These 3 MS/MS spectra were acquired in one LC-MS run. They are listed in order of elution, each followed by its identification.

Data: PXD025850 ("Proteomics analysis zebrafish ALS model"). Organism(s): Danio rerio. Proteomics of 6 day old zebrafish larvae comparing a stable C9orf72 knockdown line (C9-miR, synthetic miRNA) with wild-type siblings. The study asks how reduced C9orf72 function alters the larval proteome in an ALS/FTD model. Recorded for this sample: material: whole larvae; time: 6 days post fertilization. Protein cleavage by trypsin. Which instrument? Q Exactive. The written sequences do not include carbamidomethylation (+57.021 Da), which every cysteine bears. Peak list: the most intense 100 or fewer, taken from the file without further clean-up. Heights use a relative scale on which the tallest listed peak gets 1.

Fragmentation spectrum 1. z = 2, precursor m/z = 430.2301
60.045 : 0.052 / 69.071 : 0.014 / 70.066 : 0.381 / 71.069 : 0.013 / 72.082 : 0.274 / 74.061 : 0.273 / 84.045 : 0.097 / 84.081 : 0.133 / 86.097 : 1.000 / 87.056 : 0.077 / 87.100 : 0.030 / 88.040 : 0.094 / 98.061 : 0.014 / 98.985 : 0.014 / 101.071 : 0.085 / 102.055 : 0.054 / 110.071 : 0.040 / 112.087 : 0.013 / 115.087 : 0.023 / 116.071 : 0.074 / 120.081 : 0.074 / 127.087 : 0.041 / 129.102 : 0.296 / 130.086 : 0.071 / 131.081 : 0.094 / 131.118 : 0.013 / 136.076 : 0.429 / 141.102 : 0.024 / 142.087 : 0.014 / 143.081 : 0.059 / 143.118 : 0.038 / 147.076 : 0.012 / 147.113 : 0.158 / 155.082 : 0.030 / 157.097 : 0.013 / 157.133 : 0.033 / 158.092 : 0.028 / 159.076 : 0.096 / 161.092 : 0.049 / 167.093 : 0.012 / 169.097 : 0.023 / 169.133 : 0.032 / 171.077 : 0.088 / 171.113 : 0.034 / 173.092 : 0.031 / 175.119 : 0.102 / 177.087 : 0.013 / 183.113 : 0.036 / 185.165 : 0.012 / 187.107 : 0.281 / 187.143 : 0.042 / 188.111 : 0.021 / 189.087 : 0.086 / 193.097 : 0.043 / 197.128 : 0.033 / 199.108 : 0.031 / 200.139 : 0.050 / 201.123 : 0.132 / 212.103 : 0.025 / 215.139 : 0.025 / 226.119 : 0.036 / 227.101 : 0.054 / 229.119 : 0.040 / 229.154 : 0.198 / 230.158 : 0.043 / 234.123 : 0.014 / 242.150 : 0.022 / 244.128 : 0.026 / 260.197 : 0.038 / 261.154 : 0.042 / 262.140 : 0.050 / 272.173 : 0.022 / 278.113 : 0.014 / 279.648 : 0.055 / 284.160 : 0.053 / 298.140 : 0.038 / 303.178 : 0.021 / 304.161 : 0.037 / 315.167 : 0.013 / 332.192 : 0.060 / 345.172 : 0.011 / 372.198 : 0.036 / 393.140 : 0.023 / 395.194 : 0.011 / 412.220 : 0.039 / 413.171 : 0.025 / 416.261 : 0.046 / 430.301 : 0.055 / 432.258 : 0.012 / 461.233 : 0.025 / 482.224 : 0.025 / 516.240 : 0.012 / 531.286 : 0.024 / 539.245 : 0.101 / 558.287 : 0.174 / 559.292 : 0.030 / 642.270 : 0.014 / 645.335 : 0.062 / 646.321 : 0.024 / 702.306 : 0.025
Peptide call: STLPEANK
Conf.: secure, 99%
Molecular formula: C36H62N10O14; Calculated monoisotopic mass: 858.4447 Da; Share of listed intensity explained: 47%; Backbone bonds with an ion: 6 of 7; From protein: Alpha-actinin-4 isoform X2 (actn4, A0A8M9QL95)
Labelled peaks:
86.097	immonium L/I
70.066	immonium P
129.102	y1-H2O
74.061	immonium T
558.287	y5
147.113	y1
84.081	immonium K-NH3
84.045	immonium E-H2O
171.077	b2-H2O
189.087	b2
87.056	immonium N
130.086	y1-NH3
332.192	y3
279.648	y5 2+
102.055	immonium E
284.160	b3-H2O
60.045	a1
161.092	a2
261.154	y2
298.140	internal-PEA
87.100	immonium L/I isotope
559.292	y5 isotope
244.128	y2-NH3
461.233	y4
315.167	y3-NH3
71.069	immonium P isotope

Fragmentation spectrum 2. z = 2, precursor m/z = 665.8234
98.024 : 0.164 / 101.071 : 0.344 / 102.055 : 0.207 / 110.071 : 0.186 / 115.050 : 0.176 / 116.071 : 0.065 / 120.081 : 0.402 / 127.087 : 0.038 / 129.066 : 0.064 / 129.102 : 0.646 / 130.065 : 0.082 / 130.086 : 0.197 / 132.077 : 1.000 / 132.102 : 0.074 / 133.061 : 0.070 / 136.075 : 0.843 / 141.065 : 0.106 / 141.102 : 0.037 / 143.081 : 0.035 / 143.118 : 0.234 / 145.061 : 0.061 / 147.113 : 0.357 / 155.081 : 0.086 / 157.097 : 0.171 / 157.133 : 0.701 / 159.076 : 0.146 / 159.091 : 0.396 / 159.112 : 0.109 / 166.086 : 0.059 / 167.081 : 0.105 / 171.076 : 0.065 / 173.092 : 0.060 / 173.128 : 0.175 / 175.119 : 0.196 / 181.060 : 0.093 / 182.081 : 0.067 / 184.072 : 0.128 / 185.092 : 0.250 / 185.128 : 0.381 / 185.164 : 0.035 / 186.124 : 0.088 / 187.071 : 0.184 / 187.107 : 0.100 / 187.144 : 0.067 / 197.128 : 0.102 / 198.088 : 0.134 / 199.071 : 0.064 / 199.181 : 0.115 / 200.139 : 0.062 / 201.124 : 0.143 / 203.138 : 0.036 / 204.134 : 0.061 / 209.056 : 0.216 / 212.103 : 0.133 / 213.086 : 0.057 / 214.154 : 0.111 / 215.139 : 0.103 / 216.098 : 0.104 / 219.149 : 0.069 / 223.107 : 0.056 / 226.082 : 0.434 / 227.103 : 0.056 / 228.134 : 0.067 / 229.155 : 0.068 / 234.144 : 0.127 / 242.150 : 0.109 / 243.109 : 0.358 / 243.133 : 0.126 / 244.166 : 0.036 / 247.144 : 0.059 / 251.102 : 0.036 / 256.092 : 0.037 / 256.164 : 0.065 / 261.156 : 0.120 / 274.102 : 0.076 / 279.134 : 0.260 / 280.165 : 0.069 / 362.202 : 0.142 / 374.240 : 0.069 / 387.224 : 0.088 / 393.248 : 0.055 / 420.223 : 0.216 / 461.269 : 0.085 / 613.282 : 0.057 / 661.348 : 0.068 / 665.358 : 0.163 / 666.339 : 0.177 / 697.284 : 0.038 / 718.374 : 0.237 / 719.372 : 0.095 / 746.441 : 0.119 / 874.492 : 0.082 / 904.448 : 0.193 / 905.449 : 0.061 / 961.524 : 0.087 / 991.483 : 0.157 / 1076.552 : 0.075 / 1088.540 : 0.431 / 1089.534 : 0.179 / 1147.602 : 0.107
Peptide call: NQPSWGTGENIK
Conf.: secure, 99%
Molecular formula: C57H87N17O20; Calculated monoisotopic mass: 1329.6313 Da; Share of listed intensity explained: 28%; Backbone bonds with an ion: 7 of 11; From protein: Lamin-B1 isoform X1 (lmnb1, A0AC58GIK1)
Labelled peaks:
129.102	y1-H2O
226.082	b2-NH3
1088.540	y10
159.091	immonium W
243.109	b2
147.113	y1
101.071	immonium Q
718.374	y7
102.055	immonium E
130.086	y1-NH3
904.448	y8
1089.534	y10 isotope
991.483	y9
719.372	y7 isotope
374.240	y3
661.348	y6
905.449	y8 isotope
Another precursor seems to contribute: AIADSGASVVVTGGK, 2+, precursor 666.36. Ions: b2 185.128, y2 204.134, b3 256.164, y3 261.156, y4 362.202, y5 461.269, y8 746.441, y12 1076.552, y13 1147.602

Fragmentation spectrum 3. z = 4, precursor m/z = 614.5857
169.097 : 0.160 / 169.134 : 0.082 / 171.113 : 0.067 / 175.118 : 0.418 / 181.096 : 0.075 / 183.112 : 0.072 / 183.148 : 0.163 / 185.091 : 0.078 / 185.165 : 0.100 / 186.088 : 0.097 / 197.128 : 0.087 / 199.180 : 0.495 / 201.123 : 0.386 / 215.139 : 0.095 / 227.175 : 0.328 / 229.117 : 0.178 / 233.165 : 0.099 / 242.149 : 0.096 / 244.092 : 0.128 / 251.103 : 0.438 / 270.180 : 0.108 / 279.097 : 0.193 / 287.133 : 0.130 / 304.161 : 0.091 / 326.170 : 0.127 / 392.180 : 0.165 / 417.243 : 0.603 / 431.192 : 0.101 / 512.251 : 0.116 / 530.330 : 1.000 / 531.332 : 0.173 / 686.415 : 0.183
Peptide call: LLQYSDAVEHLLTTGQGVILER
Conf.: probable, 90%
Molecular formula: C109H179N29O35; Calculated monoisotopic mass: 2454.3118 Da; Share of listed intensity explained: 75%; Backbone bonds with an ion: 6 of 21; From protein: NADH dehydrogenase [ubiquinone] 1 alpha subcomplex subunit 10, mitochondrial (ndufa10, Q6PBM0)
Labelled peaks:
530.330	y4
417.243	y3
199.180	a2
251.103	internal-YS
175.118	y1
201.123	internal-VE-CO
227.175	b2
686.415	y6
229.117	internal-VE
531.332	y4 isotope
287.133	y2-NH3
270.180	internal-GVI
186.088	internal-GQ
242.149	internal-LQ
215.139	internal-LT
304.161	y2
197.128	internal-LT-H2O
171.113	internal-AV